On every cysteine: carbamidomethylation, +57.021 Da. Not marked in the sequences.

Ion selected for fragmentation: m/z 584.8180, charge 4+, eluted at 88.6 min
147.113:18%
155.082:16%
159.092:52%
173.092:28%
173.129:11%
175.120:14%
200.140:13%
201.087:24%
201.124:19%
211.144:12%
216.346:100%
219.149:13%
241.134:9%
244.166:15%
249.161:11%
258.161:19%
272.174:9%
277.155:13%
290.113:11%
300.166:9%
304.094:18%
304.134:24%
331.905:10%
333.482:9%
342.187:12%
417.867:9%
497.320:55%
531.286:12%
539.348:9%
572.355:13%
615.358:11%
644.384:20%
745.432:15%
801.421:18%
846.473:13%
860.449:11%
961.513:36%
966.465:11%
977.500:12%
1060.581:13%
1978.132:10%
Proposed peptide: GSYLSKPLMIWVTDTFPKPR - firm
Modified residues: none; Chemical formula: C110H170N26O28S; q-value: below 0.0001; From protein: Immunoglobulin superfamily member 1 (IGSF1, A0AAA9SNC4); Location: 995-1014; Protein's organism: Bos taurus; Stretches of unproven order: G1-L8, I10-W11, P17-K18
Labelled peaks: Imm-W 159.092 | y1 175.120 | y4^2 249.161 | y2 272.174 | b3-H2O 290.113 | int(PLM) 342.187 | y4 497.320 | y5 644.384 | y6 745.432 | b8 846.473 | y7 860.449 | y8 961.513 | b9 977.500 | y9 1060.581

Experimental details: Species of origin: Bos taurus. The sample: material: anterior pituitary; time: 21 weeks of age. For digestion, trypsin was used. Instrument: Q Exactive HF (fragmentation by HCD).